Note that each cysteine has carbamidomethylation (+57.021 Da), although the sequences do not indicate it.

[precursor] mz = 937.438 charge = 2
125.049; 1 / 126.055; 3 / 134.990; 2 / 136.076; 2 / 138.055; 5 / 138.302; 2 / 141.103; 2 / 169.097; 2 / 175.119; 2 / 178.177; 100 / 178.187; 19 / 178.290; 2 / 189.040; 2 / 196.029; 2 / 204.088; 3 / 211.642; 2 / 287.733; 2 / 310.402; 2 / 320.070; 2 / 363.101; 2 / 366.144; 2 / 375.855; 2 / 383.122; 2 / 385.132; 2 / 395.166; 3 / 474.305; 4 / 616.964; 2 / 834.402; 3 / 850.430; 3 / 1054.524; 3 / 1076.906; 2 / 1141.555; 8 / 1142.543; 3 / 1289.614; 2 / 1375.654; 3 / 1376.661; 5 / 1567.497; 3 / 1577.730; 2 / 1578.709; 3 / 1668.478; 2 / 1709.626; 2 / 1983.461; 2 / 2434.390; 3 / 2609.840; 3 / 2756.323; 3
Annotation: y11 1141.555; y13 isotope 1376.661; y4 474.305; y13 1375.654; y10 1054.524; y8 850.430; y15 1577.730; a2 141.103; y1 175.119; b2 169.097
ID: PAQSDSFSGFSSSDSVLR
Estimated confidence: 90%
Monoisotopic mass: 1872.8490 Da | Protein: Raftlin-2 (Rftn2, Q8CHX7) | Position in protein: 464-481 | Precursor neutral mass: 1872.861 Da

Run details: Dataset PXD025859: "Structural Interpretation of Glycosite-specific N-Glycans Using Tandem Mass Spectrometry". Digestion: trypsin. Fragmentation by HCD; spectra measured on Orbitrap Fusion Lumos.